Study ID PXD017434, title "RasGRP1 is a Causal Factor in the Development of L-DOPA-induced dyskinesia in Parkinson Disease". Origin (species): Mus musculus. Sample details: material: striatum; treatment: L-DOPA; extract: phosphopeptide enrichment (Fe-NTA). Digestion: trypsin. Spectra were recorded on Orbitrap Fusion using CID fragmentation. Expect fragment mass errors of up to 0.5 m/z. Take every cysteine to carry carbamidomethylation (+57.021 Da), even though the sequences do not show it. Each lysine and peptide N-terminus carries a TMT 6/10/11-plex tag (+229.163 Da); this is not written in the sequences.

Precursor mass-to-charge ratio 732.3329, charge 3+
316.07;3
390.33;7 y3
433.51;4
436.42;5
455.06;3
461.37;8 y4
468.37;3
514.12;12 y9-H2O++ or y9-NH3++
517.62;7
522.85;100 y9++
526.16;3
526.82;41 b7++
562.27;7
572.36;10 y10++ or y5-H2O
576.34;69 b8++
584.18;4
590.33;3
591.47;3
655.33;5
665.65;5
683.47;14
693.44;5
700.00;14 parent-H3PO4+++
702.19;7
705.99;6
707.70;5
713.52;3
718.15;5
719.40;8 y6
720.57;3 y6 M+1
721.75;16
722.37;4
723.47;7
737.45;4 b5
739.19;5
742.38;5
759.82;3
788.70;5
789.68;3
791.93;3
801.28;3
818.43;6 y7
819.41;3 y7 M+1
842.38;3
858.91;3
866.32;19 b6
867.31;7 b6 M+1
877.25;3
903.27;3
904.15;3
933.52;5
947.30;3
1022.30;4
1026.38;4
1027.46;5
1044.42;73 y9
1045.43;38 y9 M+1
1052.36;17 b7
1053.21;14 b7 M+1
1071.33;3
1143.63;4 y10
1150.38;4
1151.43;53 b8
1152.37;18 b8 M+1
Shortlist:
1. GS(+79.97)PGEEWVPEVEEASQR, probability 0.99
Molecular formula: C88[13C]4H141N23[15N]O36P; Mass error: -0.6 ppm; Intensity explained: 73%; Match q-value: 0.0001; Protein's organism: Mus musculus; Residues whose order the peaks leave open: G1-E5, P9-E10, S15-R17